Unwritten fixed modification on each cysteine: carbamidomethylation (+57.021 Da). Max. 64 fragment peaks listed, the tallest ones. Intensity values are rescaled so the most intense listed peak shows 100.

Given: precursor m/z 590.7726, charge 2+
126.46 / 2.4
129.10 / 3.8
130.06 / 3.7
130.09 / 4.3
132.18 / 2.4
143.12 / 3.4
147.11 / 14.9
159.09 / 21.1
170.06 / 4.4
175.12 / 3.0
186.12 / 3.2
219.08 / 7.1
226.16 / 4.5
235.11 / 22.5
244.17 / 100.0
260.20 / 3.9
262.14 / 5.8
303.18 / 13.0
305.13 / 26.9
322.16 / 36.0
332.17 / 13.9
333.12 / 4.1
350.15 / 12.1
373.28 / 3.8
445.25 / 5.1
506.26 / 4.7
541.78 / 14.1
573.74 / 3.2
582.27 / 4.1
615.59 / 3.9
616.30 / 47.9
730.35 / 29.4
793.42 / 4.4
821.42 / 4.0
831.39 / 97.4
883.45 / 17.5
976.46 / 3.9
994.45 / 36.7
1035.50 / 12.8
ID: WYTNPSEQR [99%]
Chemical formula: C52H73N15O17
Monoisotopic mass: 1179.5309 Da
Mass error: -0.2 ppm
Explained intensity: 49%
Bond coverage: 6 of 8
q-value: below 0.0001
Observed mass: 1179.531 Da
Stretches of unproven order: P5-E7
Fragment matches: {"159.09": "imm(W)", "175.12": "y1", "303.18": "y2", "322.16": "a2", "350.15": "b2", "616.30": "y5", "730.35": "y6", "831.39": "y7", "976.46": "y8-H2O", "994.45": "y8"}

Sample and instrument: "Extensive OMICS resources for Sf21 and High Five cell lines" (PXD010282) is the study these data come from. Species listed for the study: Spodoptera frugiperda and Trichoplusia ni. Conditions of this sample: strain: High Five; material: cells; extract: tryptic peptides, high pH reversed-phase prefractionated; method: MaxQuant Andromeda peak list, HCD FTMS. Proteolysis: trypsin. These are deconvoluted peaks, so an ion of higher charge, the precursor included, can appear at its 1+ m/z.